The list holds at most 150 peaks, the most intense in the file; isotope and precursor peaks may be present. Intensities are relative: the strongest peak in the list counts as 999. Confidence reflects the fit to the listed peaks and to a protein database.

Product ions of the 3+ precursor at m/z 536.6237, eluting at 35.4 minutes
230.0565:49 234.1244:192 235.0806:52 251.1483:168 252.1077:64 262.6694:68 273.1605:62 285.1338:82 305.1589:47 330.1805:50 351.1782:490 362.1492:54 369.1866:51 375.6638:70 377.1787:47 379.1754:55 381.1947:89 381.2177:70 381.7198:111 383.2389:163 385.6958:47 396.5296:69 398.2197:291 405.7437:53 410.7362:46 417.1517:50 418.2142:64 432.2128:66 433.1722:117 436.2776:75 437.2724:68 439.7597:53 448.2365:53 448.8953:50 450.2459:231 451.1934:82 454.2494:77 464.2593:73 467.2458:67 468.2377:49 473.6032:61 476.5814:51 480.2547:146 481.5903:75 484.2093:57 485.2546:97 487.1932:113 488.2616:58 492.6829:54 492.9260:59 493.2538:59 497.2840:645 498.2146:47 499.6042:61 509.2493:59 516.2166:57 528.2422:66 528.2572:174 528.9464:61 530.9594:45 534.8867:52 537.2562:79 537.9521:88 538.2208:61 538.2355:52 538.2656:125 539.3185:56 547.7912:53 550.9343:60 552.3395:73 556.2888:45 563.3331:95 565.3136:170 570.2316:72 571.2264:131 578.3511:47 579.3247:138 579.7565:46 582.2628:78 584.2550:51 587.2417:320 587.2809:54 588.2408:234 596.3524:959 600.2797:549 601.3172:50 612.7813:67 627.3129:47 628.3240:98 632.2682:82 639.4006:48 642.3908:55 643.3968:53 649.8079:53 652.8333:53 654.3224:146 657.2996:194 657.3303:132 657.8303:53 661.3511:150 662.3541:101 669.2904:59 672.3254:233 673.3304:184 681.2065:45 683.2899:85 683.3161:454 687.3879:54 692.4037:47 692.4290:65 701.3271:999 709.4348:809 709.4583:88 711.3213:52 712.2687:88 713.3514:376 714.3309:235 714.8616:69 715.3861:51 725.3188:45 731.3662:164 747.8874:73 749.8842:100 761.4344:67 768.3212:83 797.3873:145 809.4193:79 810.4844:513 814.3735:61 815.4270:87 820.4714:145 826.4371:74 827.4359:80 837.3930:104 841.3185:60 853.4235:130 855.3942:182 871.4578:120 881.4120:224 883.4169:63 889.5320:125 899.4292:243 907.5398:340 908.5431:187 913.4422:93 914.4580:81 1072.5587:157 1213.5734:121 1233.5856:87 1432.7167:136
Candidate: IHFSDTPTIVNHVK [99%]
Calculated monoisotopic mass: 1606.8467 Da; Mass error: +1.6 ppm; Backbone bonds with an ion: 11 of 13
Fragment ions: 383.2389 -> y(3) +HVK, 497.2840 -> y(4) +N, 596.3524 -> y(5) +V, 709.4348 -> y(6) +I, 810.4844 -> y(7) +T, 405.7437 -> y(7)++, 907.5398 -> y(8) +P, 747.8874 -> y(13)++, 251.1483 -> b(2) +IH, 398.2197 -> b(3) +F, 485.2546 -> b(4) +S, 600.2797 -> b(5) +D, 701.3271 -> b(6) +T, 899.4292 -> b(8) +PT, 556.2888 -> b(10)++ +IV, 480.2547 -> y(4)-NH3, 579.3247 -> y(5)-NH3, 692.4037 -> y(6)-NH3, 889.5320 -> y(8)-H2O, 467.2458 -> b(4)-H2O, 234.1244 -> b(4)-H2O++, 582.2628 -> b(5)-H2O, 683.3161 -> b(6)-H2O, 881.4120 -> b(8)-H2O, 673.3304 -> a(6), 252.1077 -> NH internal, 285.1338 -> HF internal, 351.1782 -> VNH internal, 450.2459 -> VNHV internal, 464.2593 -> IVNH internal, 487.1932 -> HFSD internal, 908.5431 -> y(8) M+1

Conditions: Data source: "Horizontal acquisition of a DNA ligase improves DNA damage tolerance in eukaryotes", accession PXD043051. Origin (species): Adineta vaga. Sample conditions: material: whole animal soluble protein extract. Cleavage enzyme: trypsin. The peptides were measured on timsTOF Pro.